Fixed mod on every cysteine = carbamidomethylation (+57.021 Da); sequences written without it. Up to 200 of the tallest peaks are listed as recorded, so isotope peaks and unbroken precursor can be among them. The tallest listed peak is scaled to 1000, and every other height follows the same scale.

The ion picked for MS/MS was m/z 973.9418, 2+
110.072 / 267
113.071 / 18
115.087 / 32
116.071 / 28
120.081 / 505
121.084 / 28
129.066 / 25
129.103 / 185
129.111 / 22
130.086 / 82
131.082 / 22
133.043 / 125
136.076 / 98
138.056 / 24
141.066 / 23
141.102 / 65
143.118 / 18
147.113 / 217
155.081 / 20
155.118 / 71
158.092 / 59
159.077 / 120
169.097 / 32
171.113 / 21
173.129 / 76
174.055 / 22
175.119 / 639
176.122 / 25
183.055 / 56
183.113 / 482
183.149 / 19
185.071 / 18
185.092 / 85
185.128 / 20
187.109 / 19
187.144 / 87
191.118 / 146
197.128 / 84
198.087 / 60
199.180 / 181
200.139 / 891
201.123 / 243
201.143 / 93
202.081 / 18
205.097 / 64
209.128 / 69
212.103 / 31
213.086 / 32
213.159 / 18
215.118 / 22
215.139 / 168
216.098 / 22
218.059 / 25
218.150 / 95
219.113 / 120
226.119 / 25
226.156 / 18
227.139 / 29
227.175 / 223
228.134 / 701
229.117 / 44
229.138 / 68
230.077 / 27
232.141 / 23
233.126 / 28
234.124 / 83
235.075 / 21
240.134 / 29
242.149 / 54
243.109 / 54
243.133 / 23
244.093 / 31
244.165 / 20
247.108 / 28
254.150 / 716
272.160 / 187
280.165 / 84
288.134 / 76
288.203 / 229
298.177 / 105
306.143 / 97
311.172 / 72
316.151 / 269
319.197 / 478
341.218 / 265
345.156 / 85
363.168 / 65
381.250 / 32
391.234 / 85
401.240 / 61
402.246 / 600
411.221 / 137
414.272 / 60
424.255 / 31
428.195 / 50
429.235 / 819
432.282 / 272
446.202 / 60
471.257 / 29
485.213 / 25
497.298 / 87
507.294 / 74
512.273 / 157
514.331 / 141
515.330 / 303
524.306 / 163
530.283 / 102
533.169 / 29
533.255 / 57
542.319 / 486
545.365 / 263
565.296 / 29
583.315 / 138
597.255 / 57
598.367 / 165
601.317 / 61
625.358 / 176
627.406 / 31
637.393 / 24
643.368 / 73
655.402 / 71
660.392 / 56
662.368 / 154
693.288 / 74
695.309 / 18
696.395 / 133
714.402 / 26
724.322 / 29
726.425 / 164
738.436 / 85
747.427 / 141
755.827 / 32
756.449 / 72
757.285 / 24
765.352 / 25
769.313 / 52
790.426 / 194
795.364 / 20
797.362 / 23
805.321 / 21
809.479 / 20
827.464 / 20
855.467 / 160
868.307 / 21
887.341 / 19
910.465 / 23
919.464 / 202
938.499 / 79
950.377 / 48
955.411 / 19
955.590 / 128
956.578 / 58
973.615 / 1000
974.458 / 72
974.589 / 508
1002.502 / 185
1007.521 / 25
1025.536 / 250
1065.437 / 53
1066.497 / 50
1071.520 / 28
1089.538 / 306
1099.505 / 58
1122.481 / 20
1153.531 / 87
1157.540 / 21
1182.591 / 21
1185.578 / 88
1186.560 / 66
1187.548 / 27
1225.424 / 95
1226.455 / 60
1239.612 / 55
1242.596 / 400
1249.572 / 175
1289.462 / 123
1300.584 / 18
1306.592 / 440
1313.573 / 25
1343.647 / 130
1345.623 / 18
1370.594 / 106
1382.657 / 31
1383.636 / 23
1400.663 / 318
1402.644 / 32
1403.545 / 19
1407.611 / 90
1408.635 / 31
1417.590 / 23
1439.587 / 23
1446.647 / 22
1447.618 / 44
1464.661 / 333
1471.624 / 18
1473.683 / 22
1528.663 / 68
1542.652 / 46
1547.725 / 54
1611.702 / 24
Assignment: LSAFGTGCSM[+15.9949]EQM[+15.9949]INIR - confident
Mass error: -0.3 ppm | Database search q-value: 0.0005 | Protein: Coiled-coil domain-containing protein 28A (LOC118262331, A0A2H1X0Z7) | Location: 121-137
Peak labels: 175.119 y1, 288.203 y2, 402.246 y3, 515.330 y4, 662.368 y5, 790.426 y6, 919.464 y7, 1066.497 y8, 1153.531 y9, 1313.573 y10, 1370.594 y11, 1471.624 y12, 1528.663 y13, 201.123 b2, 272.160 b3, 158.092 y1-NH3, 598.367 y5-CH4SO, 726.425 y6-CH4SO, 855.467 y7-CH4SO, 1002.502 y8-CH4SO, 1089.538 y9-CH4SO, 1249.572 y10-CH4SO, 1306.592 y11-CH4SO, 1464.661 y13-CH4SO, 755.827 y13-H2O(2+), 183.113 b2-H2O, 254.150 b3-H2O, 173.129 a2, 244.165 a3, 198.087 GTG-H2O internal, 216.098 GTG internal, 288.134 SAF-H2O internal, 306.143 SAF internal, 341.218 INI internal, 363.168 SAFG internal, 120.081 immonium F, 133.043 immonium C(cam), 121.084 immonium F 13C, 176.122 y1 13C

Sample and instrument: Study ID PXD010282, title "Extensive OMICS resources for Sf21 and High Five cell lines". Species listed for the study: Spodoptera frugiperda and Trichoplusia ni. Experimental condition: strain: Sf21; material: cells; extract: tryptic peptides, high pH reversed-phase prefractionated; method: MaxQuant Andromeda peak list, HCD FTMS. Enzyme used for proteolysis: trypsin. These are deconvoluted peaks, so an ion of higher charge, the precursor included, can appear at its 1+ m/z.